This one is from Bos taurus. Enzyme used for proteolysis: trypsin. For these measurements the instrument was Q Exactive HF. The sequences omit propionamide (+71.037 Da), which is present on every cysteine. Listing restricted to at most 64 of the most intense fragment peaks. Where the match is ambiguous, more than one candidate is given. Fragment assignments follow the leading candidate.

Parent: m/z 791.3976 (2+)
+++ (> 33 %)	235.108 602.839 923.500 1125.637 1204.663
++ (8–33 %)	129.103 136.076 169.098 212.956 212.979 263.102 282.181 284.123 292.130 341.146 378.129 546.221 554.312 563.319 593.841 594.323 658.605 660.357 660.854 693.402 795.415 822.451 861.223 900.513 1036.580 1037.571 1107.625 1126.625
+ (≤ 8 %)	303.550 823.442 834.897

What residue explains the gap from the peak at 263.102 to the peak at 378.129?
The peaks are 115.027 apart, matching aspartate (D) with residue mass 115.027.

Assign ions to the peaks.
602.839: y10++
923.500: y7
235.108: a2
1204.663: y10
169.098: int PA
1036.580: y8
378.129: b3
822.451: y6
263.102: b2
136.076: Imm-Y
693.402: y5
546.221: b5
282.181: int PAL
284.123: int DPA
1107.625: y9
129.103: y1-H2O
593.841: y10-H2O++
554.312: y9++
660.854: y11++ 13C
660.357: y11++
594.323: y10-NH3++

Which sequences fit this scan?
DFDPALTEYVQRK
Confidence: secure
Other contenders: none

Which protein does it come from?
Fructose-1,6-bisphosphatase 1 (FBP1, Q3SZB7), residues 219 to 231; number of other genes with the same peptide: 1.

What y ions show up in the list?
y5, y6, y7, y8, y9, y10 and y11.

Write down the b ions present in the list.
b2, b3 and b5.